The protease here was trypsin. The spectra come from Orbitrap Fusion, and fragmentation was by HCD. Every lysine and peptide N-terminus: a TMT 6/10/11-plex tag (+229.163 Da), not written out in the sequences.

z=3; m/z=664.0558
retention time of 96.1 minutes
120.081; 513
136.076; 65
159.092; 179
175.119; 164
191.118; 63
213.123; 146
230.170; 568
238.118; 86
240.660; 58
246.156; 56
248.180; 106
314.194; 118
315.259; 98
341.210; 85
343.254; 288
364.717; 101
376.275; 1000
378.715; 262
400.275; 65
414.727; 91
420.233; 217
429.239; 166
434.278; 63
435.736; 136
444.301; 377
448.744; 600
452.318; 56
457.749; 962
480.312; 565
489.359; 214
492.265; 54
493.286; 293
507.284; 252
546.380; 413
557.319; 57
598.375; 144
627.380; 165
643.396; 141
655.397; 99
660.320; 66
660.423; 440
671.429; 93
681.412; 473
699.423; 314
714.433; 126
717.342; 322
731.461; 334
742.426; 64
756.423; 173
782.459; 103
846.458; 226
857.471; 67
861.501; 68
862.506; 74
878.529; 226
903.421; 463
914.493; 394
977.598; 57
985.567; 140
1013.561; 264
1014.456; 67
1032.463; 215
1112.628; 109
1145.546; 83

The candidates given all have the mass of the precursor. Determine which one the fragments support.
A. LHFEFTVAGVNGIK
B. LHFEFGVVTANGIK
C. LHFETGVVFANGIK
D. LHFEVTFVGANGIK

Option C, LHFETGVVFANGIK. Matched b and y ions by option: 11 for A, 12 for B, 21 for C and 12 for D.

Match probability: 99%
Fragment annotation: 120.081 [imm(F)], 230.170 [whole tag], 240.660 [b(2)^2+], 314.194 [b(3)^2+], 315.259 [a(1)], 343.254 [b(1)], 376.275 [y(1)], 378.715 [b(4)^2+], 420.233 [b(5)-H2O^2+], 429.239 [b(5)^2+], 448.744 [b(6)-H2O^2+], 452.318 [a(2)], 457.749 [b(6)^2+], 480.312 [b(2)], 489.359 [y(2)], 507.284 [b(7)^2+], 546.380 [y(3)], 627.380 [b(3)], 643.396 [y(4)-NH3], 660.423 [y(4)], 714.433 [y(5)-NH3], 731.461 [y(5)], 756.423 [b(4)], 857.471 [b(5)], 861.501 [y(6)-NH3], 862.506 [y(6)-NH3 isotope], 878.529 [y(6)], 914.493 [b(6)], 977.598 [y(7)], 985.567 [a(7)], 1013.561 [b(7)], 1112.628 [b(8)]
Likely interfering peptide: LTPGTM(ox)IEWGNNWAR (3+), giving 175.119 [y(1)], 246.156 [y(2)], 444.301 [b(2)], 598.375 [b(4)], 660.320 [y(5)], 699.423 [b(5)], 717.342 [y(6)], 846.458 [b(6)], 903.421 [y(7)], 1032.463 [y(8)], 1145.546 [y(9)]